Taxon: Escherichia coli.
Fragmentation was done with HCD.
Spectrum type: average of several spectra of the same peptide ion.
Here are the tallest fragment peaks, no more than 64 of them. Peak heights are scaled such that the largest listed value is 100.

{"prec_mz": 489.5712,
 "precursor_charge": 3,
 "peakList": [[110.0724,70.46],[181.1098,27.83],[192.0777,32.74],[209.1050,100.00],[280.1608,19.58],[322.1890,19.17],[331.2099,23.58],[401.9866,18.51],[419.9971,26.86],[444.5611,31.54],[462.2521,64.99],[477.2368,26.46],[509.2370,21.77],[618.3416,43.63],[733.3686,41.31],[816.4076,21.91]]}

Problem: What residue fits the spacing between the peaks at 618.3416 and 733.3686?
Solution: Gap of 115.0270 observed, consistent with residue mass 115.0269 for aspartate (D).

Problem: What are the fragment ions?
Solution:
331.21: y3 +VGR
462.25: y4 +M
618.34: y6 +GV
733.37: y7 +D
509.24: y9(2+) +HM(+15.99)
209.11: b2 +AH
322.19: b3 +L
816.41: y8-64
477.24: y9-64(2+)
181.11: a2
110.07: immonium H

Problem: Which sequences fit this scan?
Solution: AHLQHM(+15.99)DGVMVGR - very strong, 99%

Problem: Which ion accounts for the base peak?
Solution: It is b2 at m/z 209.1050: the first 2 residues (AH), charge 1+.

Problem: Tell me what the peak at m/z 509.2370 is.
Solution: That's y9(2+) at m/z 509.2370, in other words the last 9 residues (HMDGVMVGR), charge 2+.

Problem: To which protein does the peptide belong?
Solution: tRNA-dihydrouridine(20/20a) synthase (dusA, P32695), residues 237 to 249.